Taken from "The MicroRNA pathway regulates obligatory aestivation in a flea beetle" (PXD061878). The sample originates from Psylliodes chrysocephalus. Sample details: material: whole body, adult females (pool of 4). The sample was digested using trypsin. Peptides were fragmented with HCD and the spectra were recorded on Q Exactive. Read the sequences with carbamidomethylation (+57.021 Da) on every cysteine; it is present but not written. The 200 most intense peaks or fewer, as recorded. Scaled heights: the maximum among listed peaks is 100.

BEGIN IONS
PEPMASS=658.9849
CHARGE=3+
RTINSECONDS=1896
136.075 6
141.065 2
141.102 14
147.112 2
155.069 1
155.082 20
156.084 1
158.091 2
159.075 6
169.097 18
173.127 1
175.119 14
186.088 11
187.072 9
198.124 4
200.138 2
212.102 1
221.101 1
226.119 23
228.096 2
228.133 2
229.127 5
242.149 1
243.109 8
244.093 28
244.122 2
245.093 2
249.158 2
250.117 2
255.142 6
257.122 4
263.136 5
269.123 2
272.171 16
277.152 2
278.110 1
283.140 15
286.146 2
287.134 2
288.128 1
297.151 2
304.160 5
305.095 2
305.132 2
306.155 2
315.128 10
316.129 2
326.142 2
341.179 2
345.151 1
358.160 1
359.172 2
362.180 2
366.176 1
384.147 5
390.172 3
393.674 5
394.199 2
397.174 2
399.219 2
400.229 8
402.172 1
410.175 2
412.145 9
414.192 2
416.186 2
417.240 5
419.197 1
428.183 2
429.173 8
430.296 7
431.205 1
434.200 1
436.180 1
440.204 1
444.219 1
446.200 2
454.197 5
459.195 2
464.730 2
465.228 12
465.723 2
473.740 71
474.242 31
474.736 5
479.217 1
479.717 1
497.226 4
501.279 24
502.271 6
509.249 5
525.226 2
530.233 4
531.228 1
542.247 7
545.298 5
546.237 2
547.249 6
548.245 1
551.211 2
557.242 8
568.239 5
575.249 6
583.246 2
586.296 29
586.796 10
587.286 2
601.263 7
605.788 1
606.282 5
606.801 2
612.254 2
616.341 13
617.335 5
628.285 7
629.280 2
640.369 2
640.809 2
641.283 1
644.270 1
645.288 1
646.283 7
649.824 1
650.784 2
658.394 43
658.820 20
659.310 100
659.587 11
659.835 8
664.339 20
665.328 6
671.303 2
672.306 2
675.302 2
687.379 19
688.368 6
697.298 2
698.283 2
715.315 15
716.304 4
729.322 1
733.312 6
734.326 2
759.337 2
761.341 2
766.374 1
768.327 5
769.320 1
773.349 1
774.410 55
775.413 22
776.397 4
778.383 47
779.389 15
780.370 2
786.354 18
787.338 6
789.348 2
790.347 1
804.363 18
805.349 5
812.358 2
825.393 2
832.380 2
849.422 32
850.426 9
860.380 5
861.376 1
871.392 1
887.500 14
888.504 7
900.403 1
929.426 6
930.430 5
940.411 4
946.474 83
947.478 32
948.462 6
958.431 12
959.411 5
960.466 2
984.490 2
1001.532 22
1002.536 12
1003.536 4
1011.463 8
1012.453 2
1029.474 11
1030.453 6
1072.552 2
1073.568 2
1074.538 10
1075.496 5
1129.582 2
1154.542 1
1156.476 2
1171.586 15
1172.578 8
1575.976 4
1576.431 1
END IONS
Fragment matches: 946.47 is y8+ | 473.74 is y8++ | 778.38 is y6+ | 947.48 is y8+ iso1 | 849.42 is y7+ | 474.24 is y8++ iso1 | 586.30 is y11++ | 501.28 is y4+ | 226.12 is internal QP | 155.08 is internal PG | 664.34 is y5+ | 804.36 is b11+ | 786.35 is b11-H2O+ | 169.10 is internal AP | 272.17 is y2+ | 283.14 is internal PAN | 715.32 is b10-H2O+ | 779.39 is y6+ iso1 | 1171.59 is y11+ | 175.12 is y1+ | 141.10 is internal AP-CO | 465.23 is y8-NH3++ | 958.43 is b13+ | 186.09 is b3+ | 1029.47 is b14+ | 1074.54 is y10+ | 586.80 is y11++ iso1 | 850.43 is y7+ iso1 | 243.11 is internal GGAG | 400.23 is y3+ | 1011.46 is b14-H2O+ | 557.24 is b8-H2O+ | 628.29 is b9-H2O+ | 136.08 is Y immonium | 255.14 is y2-NH3+ | 159.08 is internal AS | 665.33 is y13++ | 547.25 is internal PANYT | 575.25 is b8+ | 229.13 is a4+ | 257.12 is b4+ | 198.12 is internal QP-CO | 446.20 is internal PANY | 464.73 is y8-H2O++ | 158.09 is a3+ | 141.07 is internal AS-H2O | 428.18 is b7+ | 410.18 is b7-H2O+ | 1154.54 is y11-NH3+ | 156.08 is internal PG iso1
Peptide matches:
1. AGGAGGGFASAPGAPANYTQPR, 99%
Formula: C85H127N27O28 | Theoretical neutral mass: 1973.9344 Da | Bond coverage: 16 of 21 | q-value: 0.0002 | Protein's organism: Psylliodes chrysocephalus